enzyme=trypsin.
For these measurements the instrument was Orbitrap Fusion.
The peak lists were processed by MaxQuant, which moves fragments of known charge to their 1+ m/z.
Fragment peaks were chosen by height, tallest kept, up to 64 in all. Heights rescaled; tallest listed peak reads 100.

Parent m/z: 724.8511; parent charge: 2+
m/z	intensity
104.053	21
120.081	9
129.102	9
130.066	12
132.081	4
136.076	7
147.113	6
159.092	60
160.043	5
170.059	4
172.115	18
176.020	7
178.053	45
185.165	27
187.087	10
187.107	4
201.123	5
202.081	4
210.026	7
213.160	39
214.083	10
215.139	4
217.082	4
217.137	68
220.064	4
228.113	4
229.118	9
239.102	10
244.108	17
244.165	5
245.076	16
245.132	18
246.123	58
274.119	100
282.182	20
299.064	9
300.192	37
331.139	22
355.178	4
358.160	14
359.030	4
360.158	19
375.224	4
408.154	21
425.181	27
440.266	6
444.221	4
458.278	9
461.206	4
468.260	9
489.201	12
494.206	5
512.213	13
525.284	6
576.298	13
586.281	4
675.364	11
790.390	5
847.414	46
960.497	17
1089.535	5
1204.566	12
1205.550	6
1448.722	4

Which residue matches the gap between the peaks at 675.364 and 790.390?
The spacing of 115.026 matches aspartate (D), whose residue mass is 115.027.

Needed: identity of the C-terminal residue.
Lysine, K.

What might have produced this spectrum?
MLDEIGDVSNIDK
How sure: 0.99

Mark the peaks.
{"imm. M": 104.05, "y1-H2O": 129.10, "y1": 147.11, "a2": 217.14, "b2": 245.13, "LDE internal": 358.16, "b3": 360.16, "y3": 375.22, "a4": 461.21, "b4": 489.20, "y5": 576.30, "y6": 675.36, "y7": 790.39, "y8": 847.41, "y9": 960.50, "y10": 1089.54, "y11": 1204.57}

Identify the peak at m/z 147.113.
Ion: y1. m/z: 147.113. Corresponds to the last residue (K), charge 1+.

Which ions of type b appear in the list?
b2, b3 and b4.

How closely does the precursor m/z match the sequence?
The calculated m/z comes out at 724.8505, for an error of +0.8 ppm.

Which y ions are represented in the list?
y1, y3, y5, y6, y7, y8, y9, y10 and y11.